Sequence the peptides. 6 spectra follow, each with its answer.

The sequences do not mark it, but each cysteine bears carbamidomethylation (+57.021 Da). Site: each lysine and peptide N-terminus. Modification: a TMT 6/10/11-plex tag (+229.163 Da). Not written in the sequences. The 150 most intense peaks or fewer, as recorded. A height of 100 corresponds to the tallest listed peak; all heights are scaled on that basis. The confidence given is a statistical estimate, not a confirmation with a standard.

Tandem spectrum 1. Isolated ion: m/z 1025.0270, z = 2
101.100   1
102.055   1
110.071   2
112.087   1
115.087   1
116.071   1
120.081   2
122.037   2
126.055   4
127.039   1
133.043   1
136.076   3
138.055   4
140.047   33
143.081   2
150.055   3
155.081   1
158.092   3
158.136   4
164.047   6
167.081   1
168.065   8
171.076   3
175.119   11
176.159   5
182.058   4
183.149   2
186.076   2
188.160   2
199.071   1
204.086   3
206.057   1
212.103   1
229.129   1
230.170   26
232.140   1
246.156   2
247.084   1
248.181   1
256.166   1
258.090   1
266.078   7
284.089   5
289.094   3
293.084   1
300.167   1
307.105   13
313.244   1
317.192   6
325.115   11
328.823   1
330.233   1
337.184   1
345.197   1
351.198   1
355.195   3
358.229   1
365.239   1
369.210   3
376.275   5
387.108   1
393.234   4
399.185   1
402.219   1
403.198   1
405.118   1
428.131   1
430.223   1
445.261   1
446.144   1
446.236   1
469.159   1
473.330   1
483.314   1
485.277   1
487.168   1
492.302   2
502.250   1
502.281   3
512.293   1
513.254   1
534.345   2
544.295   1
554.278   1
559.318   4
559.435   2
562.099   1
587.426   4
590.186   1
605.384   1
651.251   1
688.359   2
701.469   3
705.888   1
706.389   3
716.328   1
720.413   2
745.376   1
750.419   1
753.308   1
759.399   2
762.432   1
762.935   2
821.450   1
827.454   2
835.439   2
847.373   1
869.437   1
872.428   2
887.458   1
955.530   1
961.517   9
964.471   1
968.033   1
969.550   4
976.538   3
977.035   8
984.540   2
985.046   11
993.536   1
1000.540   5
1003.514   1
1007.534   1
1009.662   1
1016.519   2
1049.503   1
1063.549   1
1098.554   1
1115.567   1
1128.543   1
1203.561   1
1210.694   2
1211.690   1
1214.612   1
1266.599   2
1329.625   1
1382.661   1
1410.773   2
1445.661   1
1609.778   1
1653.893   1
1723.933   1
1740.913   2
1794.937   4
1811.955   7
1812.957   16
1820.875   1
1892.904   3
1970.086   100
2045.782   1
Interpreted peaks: 376.275: y1 +K, 534.345: y3 +GT, 750.419: y5 +SE, 821.450: y6 +A, 1214.612: y9 +EYT, 393.234: b1 +Y, 492.302: b2 +V, 605.384: b3 +I, 720.413: b4 +D, 835.439: b5 +D, 365.239: a1, 1016.519: parent-NH3 2+, 102.055: imm(E), 136.076: imm(Y), 230.170: intact tag
Top candidate: YVIDDEYTASEGTK (good)
Calculated monoisotopic mass: 2048.0356 Da
Cleavages seen: 9 of 13
Residues the ladder does not order: E6-T8, S10-E11, G12-T13

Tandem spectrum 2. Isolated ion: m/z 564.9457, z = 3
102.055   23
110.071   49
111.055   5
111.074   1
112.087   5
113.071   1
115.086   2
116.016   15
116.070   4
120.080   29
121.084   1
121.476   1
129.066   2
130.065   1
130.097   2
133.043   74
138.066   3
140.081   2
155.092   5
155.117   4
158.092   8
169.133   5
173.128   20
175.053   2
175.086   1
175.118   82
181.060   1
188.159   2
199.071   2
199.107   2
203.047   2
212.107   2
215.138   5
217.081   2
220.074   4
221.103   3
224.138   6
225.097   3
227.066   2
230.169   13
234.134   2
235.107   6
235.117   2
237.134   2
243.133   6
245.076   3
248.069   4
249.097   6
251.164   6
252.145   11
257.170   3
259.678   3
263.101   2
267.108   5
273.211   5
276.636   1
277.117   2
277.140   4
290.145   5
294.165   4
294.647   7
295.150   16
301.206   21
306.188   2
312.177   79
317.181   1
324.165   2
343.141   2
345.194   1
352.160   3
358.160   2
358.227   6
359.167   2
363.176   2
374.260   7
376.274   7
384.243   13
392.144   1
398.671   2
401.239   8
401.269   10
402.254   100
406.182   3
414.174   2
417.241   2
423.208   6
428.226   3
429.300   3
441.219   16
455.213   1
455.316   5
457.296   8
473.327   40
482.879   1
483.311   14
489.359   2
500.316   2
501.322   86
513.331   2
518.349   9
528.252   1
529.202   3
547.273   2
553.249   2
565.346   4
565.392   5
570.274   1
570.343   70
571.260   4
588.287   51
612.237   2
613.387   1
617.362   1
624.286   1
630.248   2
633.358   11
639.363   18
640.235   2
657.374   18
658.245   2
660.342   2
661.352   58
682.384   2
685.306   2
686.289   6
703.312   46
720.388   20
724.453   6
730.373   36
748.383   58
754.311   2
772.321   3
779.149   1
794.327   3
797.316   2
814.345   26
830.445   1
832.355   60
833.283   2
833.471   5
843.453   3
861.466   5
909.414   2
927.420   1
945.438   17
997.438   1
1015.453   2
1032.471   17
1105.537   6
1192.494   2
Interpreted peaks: 175.118: y1 +R, 312.177: y2 +H, 441.219: y3 +E, 588.287: y4 +F, 294.647: y4 2+, 703.312: y5 +D, 352.160: y5 2+, 832.355: y6 +E, 945.438: y7 +L, 1032.471: y8 +S, 1192.494: y9 +C, 301.206: b1 +A, 402.254: b2 +T, 501.322: b3 +V, 661.352: b4 +C, 748.383: b5 +S, 861.466: b6 +L, 1105.537: b8 +ED, 158.092: y1-NH3, 294.165: y2-H2O, 295.150: y2-NH3, 423.208: y3-H2O, 212.107: y3-H2O 2+, 570.274: y4-H2O, 571.260: y4-NH3, 685.306: y5-H2O, 686.289: y5-NH3, 814.345: y6-H2O, 927.420: y7-H2O, 1015.453: y8-NH3, 384.243: b2-H2O, 483.311: b3-H2O, 730.373: b5-H2O, 843.453: b6-H2O, 273.211: a1, 374.260: a2, 473.327: a3, 633.358: a4, 720.388: a5, 833.471: a6, 215.138: internal LE-CO, 217.081: internal ED-CO, 220.074: internal CS-CO, 227.066: internal ED-H2O, 235.107: internal DF-CO, 243.133: internal LE, 245.076: internal ED, 248.069: internal CS, 249.097: internal EH-H2O, 263.101: internal DF, 267.108: internal EH, 277.117: internal FE, 358.160: internal LED, 392.144: internal EDF, 414.174: internal FEH, 529.202: internal DFEH, 102.055: imm(E), 110.071: imm(H), 112.087: imm(R-NH3), 120.080: imm(F), 133.043: imm(C(cam)), 230.169: intact tag, 111.074: imm(H) isotope, 121.084: imm(F) isotope
Top candidate: ATVCSLEDFEHR (firm)
Calculated monoisotopic mass: 1691.8140 Da
Cleavages seen: 11 of 11
Residues the ladder does not order: none

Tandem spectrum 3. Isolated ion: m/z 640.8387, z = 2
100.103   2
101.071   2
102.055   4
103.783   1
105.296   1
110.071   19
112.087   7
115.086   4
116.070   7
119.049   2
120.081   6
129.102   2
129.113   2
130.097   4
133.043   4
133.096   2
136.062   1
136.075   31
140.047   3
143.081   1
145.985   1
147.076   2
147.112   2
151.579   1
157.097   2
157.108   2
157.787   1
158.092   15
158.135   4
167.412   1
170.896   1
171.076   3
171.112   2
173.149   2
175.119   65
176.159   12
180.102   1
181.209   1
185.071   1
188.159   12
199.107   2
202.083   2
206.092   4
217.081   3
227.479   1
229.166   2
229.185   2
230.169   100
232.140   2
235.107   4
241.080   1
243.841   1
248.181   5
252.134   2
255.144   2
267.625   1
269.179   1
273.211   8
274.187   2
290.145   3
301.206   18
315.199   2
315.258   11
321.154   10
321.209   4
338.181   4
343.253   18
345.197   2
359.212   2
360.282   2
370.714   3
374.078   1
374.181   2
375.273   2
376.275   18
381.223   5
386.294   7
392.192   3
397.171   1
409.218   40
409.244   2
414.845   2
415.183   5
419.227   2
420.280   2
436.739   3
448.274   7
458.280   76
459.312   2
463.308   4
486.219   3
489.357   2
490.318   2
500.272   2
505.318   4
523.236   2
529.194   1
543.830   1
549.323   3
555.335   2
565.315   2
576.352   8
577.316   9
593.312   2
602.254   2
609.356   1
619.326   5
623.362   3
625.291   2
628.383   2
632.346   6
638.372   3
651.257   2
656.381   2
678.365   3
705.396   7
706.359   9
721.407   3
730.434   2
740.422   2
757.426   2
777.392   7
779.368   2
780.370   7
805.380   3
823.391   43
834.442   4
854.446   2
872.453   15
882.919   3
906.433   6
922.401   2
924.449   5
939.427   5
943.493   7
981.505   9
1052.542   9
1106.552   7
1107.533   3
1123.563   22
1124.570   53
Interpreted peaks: 175.119: y1 +R, 338.181: y2 +Y, 409.218: y3 +A, 625.291: y5 +TD, 823.391: y7 +PT, 343.253: b1 +L, 458.280: b2 +D, 555.335: b3 +P, 656.381: b4 +T, 757.426: b5 +T, 872.453: b6 +D, 943.493: b7 +A, 1106.552: b8 +Y, 157.108: y1-H2O, 158.092: y1-NH3, 321.154: y2-NH3, 392.192: y3-NH3, 805.380: y7-H2O, 638.372: b4-H2O, 854.446: b6-H2O, 315.258: a1, 628.383: a4, 171.112: internal PT-CO, 199.107: internal PT, 217.081: internal TD, 235.107: internal AY, 415.183: internal DPTT, 486.219: internal PTTDA, 112.087: imm(R-NH3), 129.113: imm(R), 136.075: imm(Y), 230.169: intact tag
Top candidate: LDPTTDAYR (firm)
Calculated monoisotopic mass: 1279.6611 Da
Cleavages seen: 8 of 8
Residues the ladder does not order: none

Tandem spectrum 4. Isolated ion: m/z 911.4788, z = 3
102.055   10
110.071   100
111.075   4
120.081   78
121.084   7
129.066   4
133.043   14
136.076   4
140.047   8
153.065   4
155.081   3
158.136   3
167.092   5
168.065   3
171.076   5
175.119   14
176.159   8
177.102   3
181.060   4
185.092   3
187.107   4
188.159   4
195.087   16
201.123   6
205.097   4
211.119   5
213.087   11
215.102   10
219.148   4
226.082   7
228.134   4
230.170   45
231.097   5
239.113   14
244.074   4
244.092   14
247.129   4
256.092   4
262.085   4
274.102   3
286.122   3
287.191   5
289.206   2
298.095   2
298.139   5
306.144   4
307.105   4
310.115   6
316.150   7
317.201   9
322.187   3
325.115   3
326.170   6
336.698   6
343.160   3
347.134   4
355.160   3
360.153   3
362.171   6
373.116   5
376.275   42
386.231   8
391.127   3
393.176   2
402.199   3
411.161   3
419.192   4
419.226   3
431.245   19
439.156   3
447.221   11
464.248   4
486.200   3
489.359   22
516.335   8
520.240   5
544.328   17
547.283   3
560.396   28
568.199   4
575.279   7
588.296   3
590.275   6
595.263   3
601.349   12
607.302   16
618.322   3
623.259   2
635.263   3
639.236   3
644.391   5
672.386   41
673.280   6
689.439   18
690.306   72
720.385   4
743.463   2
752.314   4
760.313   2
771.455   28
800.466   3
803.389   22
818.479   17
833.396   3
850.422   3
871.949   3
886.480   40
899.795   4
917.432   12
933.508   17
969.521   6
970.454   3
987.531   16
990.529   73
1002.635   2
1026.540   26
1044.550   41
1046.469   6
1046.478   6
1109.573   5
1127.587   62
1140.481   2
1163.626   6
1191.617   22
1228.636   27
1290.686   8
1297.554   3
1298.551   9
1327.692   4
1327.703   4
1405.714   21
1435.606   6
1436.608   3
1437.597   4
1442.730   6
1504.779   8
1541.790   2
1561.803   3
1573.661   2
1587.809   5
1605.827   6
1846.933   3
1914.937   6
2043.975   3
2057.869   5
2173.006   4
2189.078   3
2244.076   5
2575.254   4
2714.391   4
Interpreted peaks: 376.275: y1 +K, 489.359: y2 +L, 560.396: y3 +A, 689.439: y4 +E, 818.479: y5 +E, 933.508: y6 +D, 990.529: y7 +G, 1127.587: y8 +H, 1228.636: y9 +T, 1327.703: y10 +V, 1442.730: y11 +D, 1541.790: y12 +V, 1846.933: y15 +TGF, 2189.078: y19, 317.201: b1 +S, 431.245: b2 +N, 544.328: b3 +I, 601.349: b4 +G, 672.386: b5 +A, 771.455: b6 +V, 886.480: b7 +D, 987.531: b8 +T, 1044.550: b9 +G, 1191.617: b10 +F, 1290.686: b11 +V, 1405.714: b12 +D, 1504.779: b13 +V, 1605.827: b14 +T, 871.949: b15 2+ +H, 1914.937: b17 +GD, 2043.975: b18 +E, 2173.006: b19 +E, 2244.076: b20 +A, 800.466: y5-H2O, 1109.573: y8-H2O, 969.521: b8-H2O, 1026.540: b9-H2O, 1587.809: b14-H2O, 289.206: a1, 516.335: a3, 644.391: a5, 743.463: a6, 1163.626: a10, 129.066: internal GA, 167.092: internal HG-CO, 177.102: internal GF-CO, 187.107: internal VD-CO, 195.087: internal HG, 201.123: internal VT, 205.097: internal GF, 211.119: internal TH-CO, 215.102: internal VD, 228.134: internal NI, 239.113: internal TH, 256.092: internal DTG-H2O, 274.102: internal DTG, 298.139: internal VDT-H2O, 306.144: internal TGF, 310.115: internal HGD, 316.150: internal VDT, 343.160: internal GAVD, 362.171: internal FVD, 411.161: internal THGD, 419.192: internal GFVD, 439.156: internal HGDE, 102.055: imm(E), 110.071: imm(H), 120.081: imm(F), 230.170: intact tag, 111.075: imm(H) isotope, 121.084: imm(F) isotope
Top candidate: SNIGAVDTGFVDVTHGDEEALK (firm)
Calculated monoisotopic mass: 2731.4070 Da
Cleavages seen: 21 of 21
Residues the ladder does not order: none

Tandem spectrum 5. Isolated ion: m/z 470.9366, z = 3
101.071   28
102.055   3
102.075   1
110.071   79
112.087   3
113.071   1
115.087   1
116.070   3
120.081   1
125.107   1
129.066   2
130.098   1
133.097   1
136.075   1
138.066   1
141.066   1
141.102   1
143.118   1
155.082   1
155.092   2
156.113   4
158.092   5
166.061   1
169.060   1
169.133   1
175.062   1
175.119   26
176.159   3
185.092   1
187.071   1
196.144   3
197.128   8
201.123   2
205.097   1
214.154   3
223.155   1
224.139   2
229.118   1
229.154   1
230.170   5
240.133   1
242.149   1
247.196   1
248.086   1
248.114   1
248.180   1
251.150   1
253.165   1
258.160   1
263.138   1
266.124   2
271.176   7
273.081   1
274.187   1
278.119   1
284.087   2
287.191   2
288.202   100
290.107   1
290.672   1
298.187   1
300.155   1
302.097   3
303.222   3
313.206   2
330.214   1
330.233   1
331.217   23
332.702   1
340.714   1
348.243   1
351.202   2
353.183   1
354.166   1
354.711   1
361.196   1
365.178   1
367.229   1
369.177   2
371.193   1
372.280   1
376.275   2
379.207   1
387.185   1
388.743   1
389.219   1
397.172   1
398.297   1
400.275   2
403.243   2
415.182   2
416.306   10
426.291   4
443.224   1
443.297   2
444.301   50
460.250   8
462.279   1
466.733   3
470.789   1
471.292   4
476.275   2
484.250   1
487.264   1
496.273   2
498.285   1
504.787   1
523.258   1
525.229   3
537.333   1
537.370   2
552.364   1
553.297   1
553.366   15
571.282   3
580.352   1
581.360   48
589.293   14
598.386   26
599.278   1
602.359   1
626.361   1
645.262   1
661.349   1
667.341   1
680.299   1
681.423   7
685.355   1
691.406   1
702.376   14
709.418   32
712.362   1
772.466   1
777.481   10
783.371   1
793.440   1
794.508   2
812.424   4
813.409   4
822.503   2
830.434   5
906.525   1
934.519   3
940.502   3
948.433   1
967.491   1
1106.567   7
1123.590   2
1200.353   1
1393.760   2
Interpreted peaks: 175.119: y1 +R, 288.202: y2 +I, 460.250: y4 +GD, 589.293: y5 +E, 702.376: y6 +L, 830.434: y7 +Q, 967.491: y8 +H, 484.250: y8 2+, 331.217: b1 +T, 444.301: b2 +I, 581.360: b3 +H, 709.418: b4 +Q, 822.503: b5 +L, 476.275: b6 2+ +E, 504.787: b7 2+ +G, 1123.590: b8 +D, 158.092: y1-NH3, 271.176: y2-NH3, 443.224: y4-NH3, 571.282: y5-H2O, 685.355: y6-NH3, 812.424: y7-H2O, 813.409: y7-NH3, 426.291: b2-H2O, 691.406: b4-H2O, 403.243: b5-NH3 2+, 934.519: b6-NH3, 496.273: b7-NH3 2+, 1106.567: b8-NH3, 553.297: b8-H2O 2+, 303.222: a1, 416.306: a2, 553.366: a3, 681.423: a4, 794.508: a5, 169.060: internal EG-H2O, 187.071: internal EG, 201.123: internal DI-CO, 214.154: internal QL-CO, 223.155: internal IH-CO, 229.118: internal DI, 242.149: internal QL, 251.150: internal IH, 266.124: internal HQ, 284.087: internal EGD-H2O, 300.155: internal LEG, 302.097: internal EGD, 353.183: internal QLE-H2O, 371.193: internal QLE, 379.207: internal IHQ, 415.182: internal LEGD, 101.071: imm(Q), 102.055: imm(E), 110.071: imm(H), 112.087: imm(R-NH3), 230.170: intact tag, 102.075: imm(Q) isotope
Top candidate: TIHQLEGDIR (firm)
Calculated monoisotopic mass: 1409.7830 Da
Cleavages seen: 9 of 9
Residues the ladder does not order: none

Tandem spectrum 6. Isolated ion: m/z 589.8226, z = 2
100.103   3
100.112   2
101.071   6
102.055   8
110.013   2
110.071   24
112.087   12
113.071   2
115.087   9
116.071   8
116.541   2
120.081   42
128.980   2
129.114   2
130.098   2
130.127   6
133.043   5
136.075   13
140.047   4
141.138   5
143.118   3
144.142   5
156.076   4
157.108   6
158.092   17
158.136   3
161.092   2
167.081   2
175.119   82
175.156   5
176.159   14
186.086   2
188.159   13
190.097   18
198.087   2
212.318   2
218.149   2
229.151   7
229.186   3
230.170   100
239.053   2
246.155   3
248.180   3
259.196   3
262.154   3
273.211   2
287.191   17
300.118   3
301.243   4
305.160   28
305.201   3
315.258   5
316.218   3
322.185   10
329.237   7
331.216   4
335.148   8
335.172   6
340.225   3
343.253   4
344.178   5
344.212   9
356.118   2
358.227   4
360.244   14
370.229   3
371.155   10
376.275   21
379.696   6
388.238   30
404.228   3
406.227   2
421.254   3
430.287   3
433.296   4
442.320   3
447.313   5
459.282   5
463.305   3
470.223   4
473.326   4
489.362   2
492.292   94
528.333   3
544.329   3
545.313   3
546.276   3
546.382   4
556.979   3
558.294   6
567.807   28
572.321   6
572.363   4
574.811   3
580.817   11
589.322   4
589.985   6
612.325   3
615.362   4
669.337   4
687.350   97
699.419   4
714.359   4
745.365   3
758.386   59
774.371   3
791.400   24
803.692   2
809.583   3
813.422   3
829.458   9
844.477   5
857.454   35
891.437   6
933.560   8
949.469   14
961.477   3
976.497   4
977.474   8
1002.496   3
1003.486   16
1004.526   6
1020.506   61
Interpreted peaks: 175.119: y1 +R, 322.185: y2 +F, 421.254: y3 +V, 492.292: y4 +A, 791.400: y7 +PSD, 287.191: b1 +G, 388.238: b2 +T, 572.321: b4 +PS, 687.350: b5 +D, 758.386: b6 +A, 857.454: b7 +V, 1004.526: b8 +F, 157.108: y1-H2O, 158.092: y1-NH3, 305.160: y2-NH3, 404.228: y3-NH3, 774.371: y7-NH3, 370.229: b2-H2O, 669.337: b5-H2O, 259.196: a1, 360.244: a2, 544.329: a4, 829.458: a7, 580.817: parent-H2O 2+, 300.118: internal PSD, 371.155: internal PSDA, 470.223: internal PSDAV, 112.087: imm(R-NH3), 120.081: imm(F), 129.114: imm(R), 230.170: intact tag
Top candidate: GTPSDAVFR (firm)
Calculated monoisotopic mass: 1177.6294 Da
Cleavages seen: 7 of 8
Residues the ladder does not order: P3-S4

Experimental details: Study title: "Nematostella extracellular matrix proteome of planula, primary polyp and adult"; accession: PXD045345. Organism of origin: Nematostella vectensis. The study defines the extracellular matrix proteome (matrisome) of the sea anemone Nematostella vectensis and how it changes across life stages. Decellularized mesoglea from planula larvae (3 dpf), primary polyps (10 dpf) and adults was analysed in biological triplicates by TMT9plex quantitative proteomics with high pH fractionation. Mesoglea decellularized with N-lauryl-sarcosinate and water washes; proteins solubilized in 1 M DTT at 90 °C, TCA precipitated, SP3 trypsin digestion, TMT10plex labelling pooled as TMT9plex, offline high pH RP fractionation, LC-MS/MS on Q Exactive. Proteins were proteolysed with trypsin. The experiment used Q Exactive as its mass spectrometer.